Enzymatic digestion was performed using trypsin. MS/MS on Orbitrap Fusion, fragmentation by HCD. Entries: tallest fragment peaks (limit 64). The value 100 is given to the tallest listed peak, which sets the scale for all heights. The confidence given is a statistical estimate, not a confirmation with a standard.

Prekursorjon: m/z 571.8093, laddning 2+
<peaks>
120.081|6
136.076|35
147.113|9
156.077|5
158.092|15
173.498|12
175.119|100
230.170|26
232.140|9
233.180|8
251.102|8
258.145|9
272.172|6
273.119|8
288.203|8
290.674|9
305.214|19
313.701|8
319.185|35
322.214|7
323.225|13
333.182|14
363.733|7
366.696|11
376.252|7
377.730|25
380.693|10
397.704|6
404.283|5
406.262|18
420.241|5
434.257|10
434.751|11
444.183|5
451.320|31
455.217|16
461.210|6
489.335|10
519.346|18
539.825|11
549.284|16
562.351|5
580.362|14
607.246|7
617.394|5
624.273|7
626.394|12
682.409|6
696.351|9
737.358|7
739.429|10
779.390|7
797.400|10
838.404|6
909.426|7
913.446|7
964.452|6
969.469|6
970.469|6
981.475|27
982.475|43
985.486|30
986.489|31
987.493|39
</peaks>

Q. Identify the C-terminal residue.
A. Arginine (R).

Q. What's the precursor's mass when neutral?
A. 1141.604 Da, where the mass equals 2 times (m/z − 1.00728).

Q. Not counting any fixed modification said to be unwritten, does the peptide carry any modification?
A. Affirmative: a TMTpro tag on the N-terminus.

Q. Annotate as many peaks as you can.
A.
175.119: y1
461.210: y4
624.273: y5
737.358: y6
406.262: b1
519.346: b2
682.409: b3
739.429: b4
158.092: y1-NH3
273.119: y2-NH3
444.183: y4-NH3
607.246: y5-NH3
136.076: imm. Y
305.214: tag ion

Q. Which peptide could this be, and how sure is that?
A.
- (tmtpro)-TLYGNDR (confidence 0.98)

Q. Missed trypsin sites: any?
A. No missed cleavages.

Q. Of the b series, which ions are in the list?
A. b1, b2, b3 and b4.

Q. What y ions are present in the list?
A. y1, y4, y5 and y6.